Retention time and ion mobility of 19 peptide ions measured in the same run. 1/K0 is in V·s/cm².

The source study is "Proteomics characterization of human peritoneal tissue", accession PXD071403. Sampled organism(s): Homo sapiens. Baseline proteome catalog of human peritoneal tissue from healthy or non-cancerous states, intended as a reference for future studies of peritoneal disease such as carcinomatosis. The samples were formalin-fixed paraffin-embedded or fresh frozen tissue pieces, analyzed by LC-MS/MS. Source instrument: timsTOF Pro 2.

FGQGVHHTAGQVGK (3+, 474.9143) RT 5.2 min; 1/K0 = 0.793
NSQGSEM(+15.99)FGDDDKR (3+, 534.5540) RT 6.1 min; 1/K0 = 0.779
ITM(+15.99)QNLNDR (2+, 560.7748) RT 7.0 min; 1/K0 = 0.861
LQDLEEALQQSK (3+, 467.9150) RT 22.6 min; 1/K0 = 0.783
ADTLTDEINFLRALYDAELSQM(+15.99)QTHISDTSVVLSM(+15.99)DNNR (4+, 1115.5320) RT 41.5 min; 1/K0 = 1.051
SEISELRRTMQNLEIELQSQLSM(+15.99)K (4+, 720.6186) RT 39.8 min; 1/K0 = 0.874
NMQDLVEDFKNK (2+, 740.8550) RT 24.9 min; 1/K0 = 1.022
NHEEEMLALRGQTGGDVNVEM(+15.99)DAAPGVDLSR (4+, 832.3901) RT 23.3 min; 1/K0 = 0.971
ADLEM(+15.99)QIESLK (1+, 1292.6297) RT 26.7 min; 1/K0 = 1.546
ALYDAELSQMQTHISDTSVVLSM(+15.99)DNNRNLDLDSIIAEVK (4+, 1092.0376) RT 37.5 min; 1/K0 = 1.016
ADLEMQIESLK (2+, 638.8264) RT 27.2 min; 1/K0 = 0.928
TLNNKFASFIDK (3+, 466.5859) RT 21.3 min; 1/K0 = 0.712
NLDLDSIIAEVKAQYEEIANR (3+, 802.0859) RT 41.8 min; 1/K0 = 1.017
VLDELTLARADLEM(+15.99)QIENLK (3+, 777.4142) RT 36.7 min; 1/K0 = 0.910
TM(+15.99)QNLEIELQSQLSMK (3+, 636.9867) RT 30.3 min; 1/K0 = 0.865
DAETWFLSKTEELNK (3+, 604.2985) RT 31.1 min; 1/K0 = 0.829
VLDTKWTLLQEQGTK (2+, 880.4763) RT 23.2 min; 1/K0 = 1.089
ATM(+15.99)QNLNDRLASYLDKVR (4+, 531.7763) RT 25.9 min; 1/K0 = 0.784
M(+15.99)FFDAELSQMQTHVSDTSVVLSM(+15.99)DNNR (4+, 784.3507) RT 32.2 min; 1/K0 = 1.000